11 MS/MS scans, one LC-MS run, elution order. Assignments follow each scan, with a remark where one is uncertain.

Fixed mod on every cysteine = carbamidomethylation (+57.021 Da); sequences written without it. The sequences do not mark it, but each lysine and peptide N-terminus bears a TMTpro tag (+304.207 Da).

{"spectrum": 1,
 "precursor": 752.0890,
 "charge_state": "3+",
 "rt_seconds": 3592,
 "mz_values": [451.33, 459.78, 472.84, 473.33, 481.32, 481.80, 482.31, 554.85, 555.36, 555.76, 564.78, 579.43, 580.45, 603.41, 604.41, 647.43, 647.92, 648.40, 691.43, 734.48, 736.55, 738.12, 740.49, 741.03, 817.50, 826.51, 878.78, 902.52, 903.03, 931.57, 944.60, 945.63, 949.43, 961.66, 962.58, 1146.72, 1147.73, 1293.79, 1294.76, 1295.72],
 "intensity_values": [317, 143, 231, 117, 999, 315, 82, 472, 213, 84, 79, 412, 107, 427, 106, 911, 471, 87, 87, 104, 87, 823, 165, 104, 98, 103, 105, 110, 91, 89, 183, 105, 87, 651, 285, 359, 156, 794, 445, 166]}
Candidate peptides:
* GQLPSGSSQFPQR(cit)QK 40%
* GQLPSGSSQFPQ(deam)RQK 30%
* GQLPSGSSQFPQRQ(deam)K 15%
Same sequence; the site is what is uncertain.
Ion assignments, assuming the first: y5²⁺ 481.32, b10²⁺ 647.43, b10 1293.79, y5 961.66, y6²⁺ 554.85, b10 13C 1294.76, b3 603.41, y2 579.43, b9 1146.72, y1 451.33, y5 13C 962.58, y5-NH3 944.60, b9 13C 1147.73, b2-NH3 473.33, b14²⁺ 902.52, y2 13C 580.45, b3 13C 604.41, y5-NH3 13C 945.63, y10²⁺ 734.48, y12²⁺ or b6-H2O 826.51, y12-H2O²⁺ 817.50, b7 931.57, y3 736.55, b9-H2O²⁺ 564.78

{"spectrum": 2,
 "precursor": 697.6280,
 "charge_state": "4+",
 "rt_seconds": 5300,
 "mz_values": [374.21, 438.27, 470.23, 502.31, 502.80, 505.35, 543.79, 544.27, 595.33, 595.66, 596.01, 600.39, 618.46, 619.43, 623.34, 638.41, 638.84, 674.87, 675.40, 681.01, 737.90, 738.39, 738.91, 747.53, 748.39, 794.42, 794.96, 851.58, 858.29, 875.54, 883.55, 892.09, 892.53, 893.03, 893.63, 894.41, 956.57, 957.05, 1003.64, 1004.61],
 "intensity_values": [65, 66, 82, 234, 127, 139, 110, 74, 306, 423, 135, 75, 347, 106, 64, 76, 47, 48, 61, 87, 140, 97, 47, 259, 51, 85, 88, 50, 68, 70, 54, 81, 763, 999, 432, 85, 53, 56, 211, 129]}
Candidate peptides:
* TVIEQQPVLCEVFCRDGK isolated at M+1 99%
Ion assignments: y12²⁺ 892.53, y12³⁺ 595.66, b3 618.46, b4 747.53, b6²⁺ 502.31, b6 1003.64, y9²⁺ 737.90, b2 505.35, y6²⁺ 543.79, b3 13C 619.43, y14³⁺ 681.01, y10²⁺ 794.42, y5²⁺ 470.23, b5 875.54, y3 623.34, y12-H2O²⁺ 883.55, y13²⁺ 956.57, b4 13C 748.39

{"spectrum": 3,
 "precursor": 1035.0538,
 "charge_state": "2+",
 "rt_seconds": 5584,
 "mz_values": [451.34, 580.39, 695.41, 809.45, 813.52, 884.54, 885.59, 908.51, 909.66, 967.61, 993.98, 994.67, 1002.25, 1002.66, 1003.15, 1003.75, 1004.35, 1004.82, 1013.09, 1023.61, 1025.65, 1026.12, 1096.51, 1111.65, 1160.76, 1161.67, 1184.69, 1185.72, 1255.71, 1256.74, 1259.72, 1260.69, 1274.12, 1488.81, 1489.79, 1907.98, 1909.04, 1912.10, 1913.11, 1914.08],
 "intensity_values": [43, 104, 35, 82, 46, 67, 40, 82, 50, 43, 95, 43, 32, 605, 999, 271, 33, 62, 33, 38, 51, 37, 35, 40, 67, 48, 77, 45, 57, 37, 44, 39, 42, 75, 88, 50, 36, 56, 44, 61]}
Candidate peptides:
* TFM(ox)LAFEVNDEK isolated at M+1 99%
Ion assignments: y2 580.39, y4 809.45, y5 908.51, y7 1184.69, b10 1488.81, b7 1160.76, b5 884.54, y8 1255.71, parent-H2O²⁺ 1025.65, y5 13C 909.66, b7 13C 1161.67, b4 813.52, y7 13C 1185.72, b8 1259.72, y1 451.34, b5 13C 885.59, b8 13C 1260.69, y8 13C 1256.74, y3 695.41

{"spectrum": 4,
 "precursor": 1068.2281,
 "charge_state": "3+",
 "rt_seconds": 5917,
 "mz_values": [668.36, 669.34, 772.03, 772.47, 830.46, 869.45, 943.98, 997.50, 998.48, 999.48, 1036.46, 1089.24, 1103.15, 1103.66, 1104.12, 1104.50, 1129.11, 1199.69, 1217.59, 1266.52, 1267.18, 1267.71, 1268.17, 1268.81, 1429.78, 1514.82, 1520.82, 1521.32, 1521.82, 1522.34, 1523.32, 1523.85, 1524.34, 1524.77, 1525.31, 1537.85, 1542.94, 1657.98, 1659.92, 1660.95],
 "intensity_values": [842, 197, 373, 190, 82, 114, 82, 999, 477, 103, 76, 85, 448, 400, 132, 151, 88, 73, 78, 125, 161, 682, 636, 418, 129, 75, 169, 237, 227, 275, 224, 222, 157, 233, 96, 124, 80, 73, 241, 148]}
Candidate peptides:
* TFDPTTSYVVEDLKPNTEYAFR isolated at M+1 85%
* none of these 15%
Ion assignments: y8 997.50, b3 668.36, y19²⁺ 1267.71, y8 13C 998.48, b14²⁺ 1103.15, y10²⁺ 772.03, b12 1659.92, y10-H2O 1524.77, b3 13C 669.34, b12 13C 1660.95, y9 1429.78, b12²⁺ 830.46, y13²⁺ 943.98, y10 1542.94, b8 1217.59, b7-H2O 1036.46, y11 1657.98

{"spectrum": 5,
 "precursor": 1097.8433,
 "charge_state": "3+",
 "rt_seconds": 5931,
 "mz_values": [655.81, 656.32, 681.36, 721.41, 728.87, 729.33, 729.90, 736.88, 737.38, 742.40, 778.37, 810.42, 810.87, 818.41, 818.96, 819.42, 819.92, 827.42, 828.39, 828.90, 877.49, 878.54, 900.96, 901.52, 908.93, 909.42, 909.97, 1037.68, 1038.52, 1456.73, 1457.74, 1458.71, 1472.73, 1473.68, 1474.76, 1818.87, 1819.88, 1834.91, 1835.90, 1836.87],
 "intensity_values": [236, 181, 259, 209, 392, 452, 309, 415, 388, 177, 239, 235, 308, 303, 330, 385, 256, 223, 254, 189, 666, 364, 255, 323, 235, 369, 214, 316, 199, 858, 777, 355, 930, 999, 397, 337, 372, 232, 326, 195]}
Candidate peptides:
* DFNPVCGTDMITYPN(deam)ECTLCM(ox)K 55%
* DFNPVCGTDMITYPNECTLCM(ox)K isolated at M+1 20%
* none of these 25%
Ion assignments, assuming the first: y9 1473.68, b5 877.49, y9 13C 1474.76, y9²⁺ 737.38, b13 13C 1819.88, b5 13C 878.54, b13 1818.87, y10²⁺ 818.96, b3 681.36, b13-H2O²⁺ 900.96, b12²⁺ 828.39, b9²⁺ 655.81, b10²⁺ 721.41

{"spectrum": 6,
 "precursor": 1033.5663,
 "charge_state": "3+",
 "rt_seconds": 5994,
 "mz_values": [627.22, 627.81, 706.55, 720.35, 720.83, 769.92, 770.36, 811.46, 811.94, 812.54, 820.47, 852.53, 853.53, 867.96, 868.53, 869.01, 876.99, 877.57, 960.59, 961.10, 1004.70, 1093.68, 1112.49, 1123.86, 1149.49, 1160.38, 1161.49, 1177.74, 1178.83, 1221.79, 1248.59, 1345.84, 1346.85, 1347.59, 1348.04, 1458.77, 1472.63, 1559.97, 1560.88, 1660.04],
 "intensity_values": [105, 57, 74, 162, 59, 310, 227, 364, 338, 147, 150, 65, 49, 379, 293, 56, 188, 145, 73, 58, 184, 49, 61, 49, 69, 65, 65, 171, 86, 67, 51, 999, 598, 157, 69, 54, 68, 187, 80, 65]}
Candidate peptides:
* EPAIHSEGQWVTLPAPLDTINVHLR isolated at M+1 90%
Ion assignments: y12 1345.84, y12 13C 1346.85, b13-H2O²⁺ 867.96, b12-H2O²⁺ 811.46, b11²⁺ 769.92, b13²⁺ 876.99, y14 1559.97, y10 1177.74, b10²⁺ 720.35, b12²⁺ 820.47, b9²⁺ 627.22, y10 13C 1178.83, y14 13C 1560.88, b20-H2O²⁺ 1221.79, b15²⁺ 961.10, y13 1458.77

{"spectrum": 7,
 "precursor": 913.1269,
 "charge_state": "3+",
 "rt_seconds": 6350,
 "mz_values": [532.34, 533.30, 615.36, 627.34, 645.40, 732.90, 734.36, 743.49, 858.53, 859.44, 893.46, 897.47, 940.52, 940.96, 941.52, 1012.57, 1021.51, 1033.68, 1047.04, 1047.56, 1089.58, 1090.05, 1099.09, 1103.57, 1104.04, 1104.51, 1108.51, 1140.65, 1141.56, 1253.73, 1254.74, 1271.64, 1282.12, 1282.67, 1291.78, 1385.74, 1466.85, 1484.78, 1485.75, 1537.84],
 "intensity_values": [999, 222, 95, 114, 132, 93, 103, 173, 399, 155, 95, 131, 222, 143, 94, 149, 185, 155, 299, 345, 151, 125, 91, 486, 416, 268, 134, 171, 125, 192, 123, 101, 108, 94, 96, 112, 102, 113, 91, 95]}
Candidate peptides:
* YFQN(deam)YSYGGVIQDDHIPFLR 95%
Ion assignments: y4 532.34, b16²⁺ 1103.57, b4 858.53, b15²⁺ 1047.04, y4 13C 533.30, y16²⁺ 940.52, y10 1253.73, b5 1021.51, b3 743.49, y9 1140.65, b4 13C 859.44, y8 1012.57, b6 1108.51, y5 645.40, y7 897.47, y9 13C 1141.56, y10 13C 1254.74, b10 1484.78, b9 1385.74, b19²⁺ 1282.12, y13 1466.85, b7 1271.64, b2 615.36, b10 13C 1485.75

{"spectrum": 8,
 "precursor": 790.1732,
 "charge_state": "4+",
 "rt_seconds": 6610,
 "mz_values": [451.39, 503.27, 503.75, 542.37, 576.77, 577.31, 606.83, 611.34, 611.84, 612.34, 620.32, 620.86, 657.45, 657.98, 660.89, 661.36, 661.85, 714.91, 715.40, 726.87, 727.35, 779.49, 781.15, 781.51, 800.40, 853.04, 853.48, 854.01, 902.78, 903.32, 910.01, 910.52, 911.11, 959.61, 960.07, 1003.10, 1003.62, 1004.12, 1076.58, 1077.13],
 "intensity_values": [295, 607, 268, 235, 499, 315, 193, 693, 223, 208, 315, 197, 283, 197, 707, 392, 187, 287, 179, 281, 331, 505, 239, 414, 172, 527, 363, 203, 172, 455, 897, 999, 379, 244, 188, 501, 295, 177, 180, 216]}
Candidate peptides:
* LYHSEAFSVNFEDTEEAKK isolated at M+1 85%
* none of these 15%
Ion assignments: y10²⁺ 910.01, b6²⁺ 503.27, y9²⁺ 853.04, y8²⁺ 779.49, y12²⁺ 1003.10, b7²⁺ 576.77, b10²⁺ 727.35, b8²⁺ 620.32, y1 451.39, y7²⁺ 714.91, y6²⁺ 657.45, y11²⁺ 959.61, y4²⁺ 542.37, y5²⁺ 606.83, y13²⁺ 1076.58, b11²⁺ 800.40

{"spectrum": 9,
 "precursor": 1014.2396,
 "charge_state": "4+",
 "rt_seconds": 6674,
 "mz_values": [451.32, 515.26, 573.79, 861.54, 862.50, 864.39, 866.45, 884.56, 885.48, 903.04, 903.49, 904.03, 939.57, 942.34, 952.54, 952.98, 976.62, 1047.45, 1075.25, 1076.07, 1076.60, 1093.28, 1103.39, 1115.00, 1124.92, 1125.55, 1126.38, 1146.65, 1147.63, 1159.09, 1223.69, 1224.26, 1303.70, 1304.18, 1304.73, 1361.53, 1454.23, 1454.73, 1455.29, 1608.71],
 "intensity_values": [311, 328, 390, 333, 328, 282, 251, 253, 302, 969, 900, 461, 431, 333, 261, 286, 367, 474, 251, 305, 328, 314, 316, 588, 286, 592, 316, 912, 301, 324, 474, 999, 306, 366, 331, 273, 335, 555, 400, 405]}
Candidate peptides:
* FCAGGSYVGEDCPQWMVPITISTSEDPNQAK isolated at M+1 70%
* FCAGGSYVGEDCPQ(deam)WMVPITISTSEDPNQAK 10%
* none of these 20%
Deamidation and a 13C precursor both add about 1 Da.
Ion assignments, assuming the first: y14²⁺ 903.04, b8 1146.65, y19²⁺ 1223.69, b7 1047.45, y6 976.62, y23²⁺ 1454.23, y5 861.54, y1 451.32, y20²⁺ 1303.70, b8 13C 1147.63, y15²⁺ 952.98, b17²⁺ 1124.92, y21²⁺ 1361.53, b6 884.56, b6-H2O 866.45, b16²⁺ 1075.25

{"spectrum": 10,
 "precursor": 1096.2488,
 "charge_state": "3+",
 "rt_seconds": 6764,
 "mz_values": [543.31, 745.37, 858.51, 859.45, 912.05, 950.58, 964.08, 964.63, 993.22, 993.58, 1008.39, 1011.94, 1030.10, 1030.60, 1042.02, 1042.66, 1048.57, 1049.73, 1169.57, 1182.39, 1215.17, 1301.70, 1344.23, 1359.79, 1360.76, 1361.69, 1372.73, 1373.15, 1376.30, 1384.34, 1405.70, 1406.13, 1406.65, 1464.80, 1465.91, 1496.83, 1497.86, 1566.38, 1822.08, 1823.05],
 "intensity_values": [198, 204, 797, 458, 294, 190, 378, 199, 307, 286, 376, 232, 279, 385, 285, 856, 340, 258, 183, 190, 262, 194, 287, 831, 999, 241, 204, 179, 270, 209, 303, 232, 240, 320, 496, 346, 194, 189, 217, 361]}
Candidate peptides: no reliable match

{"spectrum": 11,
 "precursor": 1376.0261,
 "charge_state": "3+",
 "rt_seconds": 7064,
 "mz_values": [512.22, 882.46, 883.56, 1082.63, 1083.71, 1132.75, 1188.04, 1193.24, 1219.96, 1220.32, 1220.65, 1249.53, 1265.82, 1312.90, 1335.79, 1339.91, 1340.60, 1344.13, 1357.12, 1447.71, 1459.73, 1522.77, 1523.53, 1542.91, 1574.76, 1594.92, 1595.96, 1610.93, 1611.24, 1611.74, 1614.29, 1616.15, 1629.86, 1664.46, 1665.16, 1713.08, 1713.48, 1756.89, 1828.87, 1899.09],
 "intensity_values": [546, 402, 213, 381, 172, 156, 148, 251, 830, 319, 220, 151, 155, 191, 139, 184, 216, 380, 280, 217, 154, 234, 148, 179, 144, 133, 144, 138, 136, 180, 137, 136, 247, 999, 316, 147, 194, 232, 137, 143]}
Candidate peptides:
* SN(deam)LDPSNVDSLFYAAQASQALSGCEISISNETK 25%
* SNLDPSN(deam)VDSLFYAAQASQALSGCEISISNETK 25%
* none of these 50%
Same sequence; the site is what is uncertain.
Ion assignments, assuming the first: y5 882.46, y7 1082.63, b20²⁺ 1193.24, b26²⁺ 1522.77, b11 1447.71, y22²⁺ 1340.60, y5 13C 883.56, b23-H2O²⁺ 1312.90, y12-NH3 1611.74, y7 13C 1083.71, b8 1132.75, b21²⁺ 1249.53, y12-H2O 1610.93, b14 1828.87, b12 1594.92

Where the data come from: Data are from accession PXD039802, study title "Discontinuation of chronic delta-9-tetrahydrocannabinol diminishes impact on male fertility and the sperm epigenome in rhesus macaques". Derived from Macaca mulatta. Seminal fluid proteins digested on S-Trap micro with trypsin, labelled with TMTpro 18-plex in two plexes with pooled references; 2D reversed-phase fractionation (20 fractions), 140-min LC, Orbitrap Fusion SPS-MS3. Experimental condition: run type: fraction series; material: seminal fluid; mixed conditions: pre-THC, moderate THC, heavy THC and post-discontinuation samples plus pooled reference. For digestion, trypsin was used. MS instrument: Orbitrap Fusion. Fragment tolerance: 0.5 m/z.